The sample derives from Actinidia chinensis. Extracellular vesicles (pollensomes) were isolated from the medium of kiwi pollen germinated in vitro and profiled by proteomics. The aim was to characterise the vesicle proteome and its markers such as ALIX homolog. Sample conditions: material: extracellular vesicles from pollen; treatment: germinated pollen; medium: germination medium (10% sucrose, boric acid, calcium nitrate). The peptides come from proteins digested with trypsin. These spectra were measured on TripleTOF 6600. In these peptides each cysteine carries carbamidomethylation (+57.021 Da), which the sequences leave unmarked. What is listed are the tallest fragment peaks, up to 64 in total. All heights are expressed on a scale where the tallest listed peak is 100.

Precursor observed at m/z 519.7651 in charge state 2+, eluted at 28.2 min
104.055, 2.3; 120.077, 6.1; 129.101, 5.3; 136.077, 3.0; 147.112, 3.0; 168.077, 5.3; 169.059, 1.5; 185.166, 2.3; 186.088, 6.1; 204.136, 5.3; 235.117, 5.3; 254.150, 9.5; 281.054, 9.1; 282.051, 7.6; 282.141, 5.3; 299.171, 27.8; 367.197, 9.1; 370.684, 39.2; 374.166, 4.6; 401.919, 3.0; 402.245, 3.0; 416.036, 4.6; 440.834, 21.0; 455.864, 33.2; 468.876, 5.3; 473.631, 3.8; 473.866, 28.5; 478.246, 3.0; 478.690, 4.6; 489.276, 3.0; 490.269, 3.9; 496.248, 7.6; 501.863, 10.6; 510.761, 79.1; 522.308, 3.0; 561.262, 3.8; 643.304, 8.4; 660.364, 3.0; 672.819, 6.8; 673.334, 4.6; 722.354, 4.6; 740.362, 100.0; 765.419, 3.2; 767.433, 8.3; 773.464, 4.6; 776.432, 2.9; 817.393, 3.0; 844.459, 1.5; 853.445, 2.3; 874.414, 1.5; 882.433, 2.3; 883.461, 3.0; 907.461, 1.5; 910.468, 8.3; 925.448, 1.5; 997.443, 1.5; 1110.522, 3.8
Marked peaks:
mz,ion
147.112,y(1) +K
204.136,y(2) +G
367.197,y(3) +Y
643.304,y(5) +FE
740.362,y(6) +P
370.684,y(6)++
853.445,y(7) +I
910.468,y(8) +G
186.088,b(2) +QG
299.171,b(3) +I
129.101,y(1)-H2O
722.354,y(6)-H2O
168.077,b(2)-H2O
169.059,b(2)-NH3
282.141,b(3)-NH3
817.393,b(7)-H2O
874.414,b(8)-H2O
510.761,parent-H2O++
136.077,Y immonium
Proposed peptide: QGIPFEYGK
Estimated confidence: near certain, 99%
Molecular formula: C49H71N11O14 | Calculated mass: 1037.5182 Da | From protein: UDP-glucose 4,6-dehydratase (CEY00_Acc13954, A0A2R6QXA0) | Observed mass: 1037.516 Da | Residues whose order the peaks leave open: F5-E6